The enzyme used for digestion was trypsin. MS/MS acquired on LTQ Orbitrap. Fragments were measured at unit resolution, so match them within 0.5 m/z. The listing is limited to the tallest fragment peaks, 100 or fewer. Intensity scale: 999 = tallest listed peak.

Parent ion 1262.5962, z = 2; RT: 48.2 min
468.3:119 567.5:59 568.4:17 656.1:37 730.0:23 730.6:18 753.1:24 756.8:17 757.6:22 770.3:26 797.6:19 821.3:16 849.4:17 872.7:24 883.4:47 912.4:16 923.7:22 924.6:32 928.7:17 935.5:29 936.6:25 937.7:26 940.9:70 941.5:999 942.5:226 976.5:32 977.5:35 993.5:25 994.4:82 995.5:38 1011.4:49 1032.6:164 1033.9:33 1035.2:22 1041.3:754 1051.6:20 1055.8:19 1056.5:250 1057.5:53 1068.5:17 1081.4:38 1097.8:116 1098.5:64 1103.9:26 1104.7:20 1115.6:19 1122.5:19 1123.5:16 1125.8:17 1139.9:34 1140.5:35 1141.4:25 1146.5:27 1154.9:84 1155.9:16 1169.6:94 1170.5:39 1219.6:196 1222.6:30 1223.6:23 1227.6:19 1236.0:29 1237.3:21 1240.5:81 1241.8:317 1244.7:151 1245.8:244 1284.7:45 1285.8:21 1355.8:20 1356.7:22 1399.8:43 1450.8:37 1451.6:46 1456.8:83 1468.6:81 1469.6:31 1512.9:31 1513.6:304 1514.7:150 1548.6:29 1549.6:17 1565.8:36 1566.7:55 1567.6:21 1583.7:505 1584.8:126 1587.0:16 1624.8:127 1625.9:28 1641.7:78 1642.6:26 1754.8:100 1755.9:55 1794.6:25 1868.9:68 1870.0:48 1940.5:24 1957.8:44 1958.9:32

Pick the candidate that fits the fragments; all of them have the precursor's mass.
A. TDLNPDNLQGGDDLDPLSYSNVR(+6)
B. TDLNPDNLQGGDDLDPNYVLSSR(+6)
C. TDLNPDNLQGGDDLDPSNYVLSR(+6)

It is B, TDLNPDNLQGGDDLDPNYVLSSR(+6).

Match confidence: confident
Annotated peaks: 468.3 -> y4 | 941.5 -> y8 | 1056.5 -> y9 | 1169.6 -> y10 | 1284.7 -> y11 | 1399.8 -> y12 | 1456.8 -> y13 | 1513.6 -> y14 | 1641.7 -> y15 | 1754.8 -> y16 | 1868.9 -> y17 | 1041.3 -> y19++ | 1154.9 -> y21++ | 770.3 -> b7 | 883.4 -> b8 | 1011.4 -> b9 | 1068.5 -> b10 | 1240.5 -> b12 | 1468.6 -> b14 | 1583.7 -> b15 | 1794.6 -> b17 | 1957.8 -> b18 | 1624.8 -> y15-NH3 | 993.5 -> b9-H2O | 994.4 -> b9-NH3 | 1051.6 -> b10-NH3 | 1222.6 -> b12-H2O | 1450.8 -> b14-H2O | 1451.6 -> b14-NH3 | 1565.8 -> b15-H2O | 1566.7 -> b15-NH3 | 942.5 -> y8 13C | 995.5 -> b9-NH3 13C | 1057.5 -> y9 13C | 1170.5 -> y10 13C | 1285.8 -> y11 13C | 1469.6 -> b14 13C | 1514.7 -> y14 13C | 1567.6 -> b15-NH3 13C | 1584.8 -> b15 13C | 1625.9 -> y15-NH3 13C | 1642.6 -> y15 13C | 1755.9 -> y16 13C | 1870.0 -> y17 13C | 1958.9 -> b18 13C